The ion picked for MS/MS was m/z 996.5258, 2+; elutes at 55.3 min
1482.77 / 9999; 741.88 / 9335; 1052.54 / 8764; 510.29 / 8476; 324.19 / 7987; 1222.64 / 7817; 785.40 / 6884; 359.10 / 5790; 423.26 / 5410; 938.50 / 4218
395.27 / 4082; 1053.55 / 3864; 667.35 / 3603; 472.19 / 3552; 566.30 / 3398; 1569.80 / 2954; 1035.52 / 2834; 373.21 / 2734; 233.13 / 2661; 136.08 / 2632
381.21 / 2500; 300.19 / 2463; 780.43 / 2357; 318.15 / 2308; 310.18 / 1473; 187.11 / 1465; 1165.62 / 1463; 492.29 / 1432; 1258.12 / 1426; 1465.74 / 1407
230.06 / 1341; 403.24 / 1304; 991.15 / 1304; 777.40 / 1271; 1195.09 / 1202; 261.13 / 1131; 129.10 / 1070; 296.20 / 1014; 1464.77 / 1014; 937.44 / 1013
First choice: (-17.03)-QVLVSPYGLNGTLTGQAYK
P(correct): 0.99
Competing matches: none close
Monoisotopic mass: 1991.0364 Da
Precursor mass error: +0.3 ppm
Explained intensity: 83%
Organism: Homo sapiens
Precursor neutral mass: 1991.037 Da
Peak identities:
| m/z | ion |
|---|---|
| 310.18 | y2 |
| 381.21 | y3 |
| 566.30 | y5 |
| 667.35 | y6 |
| 780.43 | y7 |
| 938.50 | y9 |
| 1052.54 | y10 |
| 1165.62 | y11 |
| 1222.64 | y12 |
| 1482.77 | y14 |
| 741.88 | y14++ |
| 1569.80 | y15 |
| 785.40 | y15++ |
| 324.19 | b3 |
| 423.26 | b4 |
| 510.29 | b5 |
| 129.10 | y1-H2O |
| 1035.52 | y10-NH3 |
| 1464.77 | y14-H2O |
| 492.29 | b5-H2O |
| 296.20 | a3 |
| 395.27 | a4 |
| 187.11 | int VS |
| 233.13 | int PY-CO |
| 261.13 | int PY |
| 300.19 | int LVS |
| 318.15 | int PYG |
| 373.21 | int GTLT |
| 136.08 | immonium Y |

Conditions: Source species: Homo sapiens. MS2 fragmentation method: HCD.